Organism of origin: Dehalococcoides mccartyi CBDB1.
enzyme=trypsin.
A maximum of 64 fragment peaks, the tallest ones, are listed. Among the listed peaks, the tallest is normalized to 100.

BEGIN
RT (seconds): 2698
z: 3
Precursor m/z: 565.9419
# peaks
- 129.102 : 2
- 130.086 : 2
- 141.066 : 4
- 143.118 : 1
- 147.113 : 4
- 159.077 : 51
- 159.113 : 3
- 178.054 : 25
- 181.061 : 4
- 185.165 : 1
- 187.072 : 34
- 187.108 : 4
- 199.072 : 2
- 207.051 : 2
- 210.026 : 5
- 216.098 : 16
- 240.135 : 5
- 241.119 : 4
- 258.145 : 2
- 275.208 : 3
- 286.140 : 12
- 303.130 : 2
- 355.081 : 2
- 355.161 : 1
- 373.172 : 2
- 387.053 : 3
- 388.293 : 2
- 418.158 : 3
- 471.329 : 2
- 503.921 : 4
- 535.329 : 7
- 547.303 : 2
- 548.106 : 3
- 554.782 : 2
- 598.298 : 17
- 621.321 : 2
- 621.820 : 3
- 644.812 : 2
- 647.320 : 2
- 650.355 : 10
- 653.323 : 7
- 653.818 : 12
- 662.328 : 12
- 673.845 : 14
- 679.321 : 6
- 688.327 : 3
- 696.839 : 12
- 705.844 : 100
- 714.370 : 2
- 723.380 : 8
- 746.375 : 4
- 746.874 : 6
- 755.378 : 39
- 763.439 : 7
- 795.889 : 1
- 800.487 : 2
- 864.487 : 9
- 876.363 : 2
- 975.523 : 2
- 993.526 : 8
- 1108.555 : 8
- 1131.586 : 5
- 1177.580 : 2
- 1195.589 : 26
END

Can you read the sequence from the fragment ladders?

With a charge of 3+, the precursor at m/z 565.9419 amounts to 1694.804 Da as a neutral molecule.

The y-ion series, read from the C-terminus, with a start of 19.018 (water plus a proton):
y1 147.113: +128.095 = K
y2 275.208: +128.095 = K
y3 388.293: +113.085 = L/I
y4 535.329: +147.036 = M(+15.99)
y5 650.355: +115.026 = D
y6 763.439: +113.084 = L/I
y7 864.487: +101.048 = T
y8 993.526: +129.039 = E
y9 1108.555: +115.029 = D
y10 1195.589: +87.034 = S
Step from the final y ion to the whole peptide (MH+): 500.22 = a stretch that the mass alone does not identify

b fragments, read from the N-terminus, starting with one proton (1.007):
b 187.072: +186.065 = a gap consistent with W, or A + D, or E + G
b 286.140: +99.068 = V
b 373.172: +87.032 = S

Joining the ladders at b 373.172 and y 1195.589: 128.06 = Q

From these steps alone: [186.065 Da]VSQSDETLDM[+15.9949]LKK. L stands for leucine or isoleucine, which have the same mass.

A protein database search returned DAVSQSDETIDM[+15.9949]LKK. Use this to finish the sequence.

The gap of 186.065 is DA, calculated 186.064.
Peptide mass: 1694.803 Da (calculated).

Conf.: secure, 99%
Ion assignments: 129.102 is y1-H2O+; 130.086 is y1-NH3+; 147.113 is y1+; 159.077 is a2+; 159.113 is VS-CO internal; 187.072 is b2+; 187.108 is VS internal; 216.098 is SQ internal; 258.145 is a3+; 275.208 is y2+; 286.140 is b3+; 303.130 is SQS internal; 355.161 is b4-H2O+; 373.172 is b4+; 388.293 is y3+; 418.158 is SQSD internal; 471.329 is y4-CH4SO+; 503.921 is y13+++; 535.329 is y4+; 554.782 is y9++; 598.298 is y10++; 650.355 is y5+; 653.323 is y11-H2O++; 653.818 is y11-NH3++; 662.328 is y11++; 673.845 is y12-CH4SO++; 696.839 is y12-H2O++; 705.844 is y12++; 723.380 is y13-CH4SO++; 746.375 is y13-H2O++; 746.874 is y13-H2O++ iso1; 755.378 is y13++; 763.439 is y6+; 800.487 is y7-CH4SO+; 864.487 is y7+; 975.523 is y8-H2O+; 993.526 is y8+; 1108.555 is y9+; 1131.586 is y10-CH4SO+; 1177.580 is y10-H2O+; 1195.589 is y10+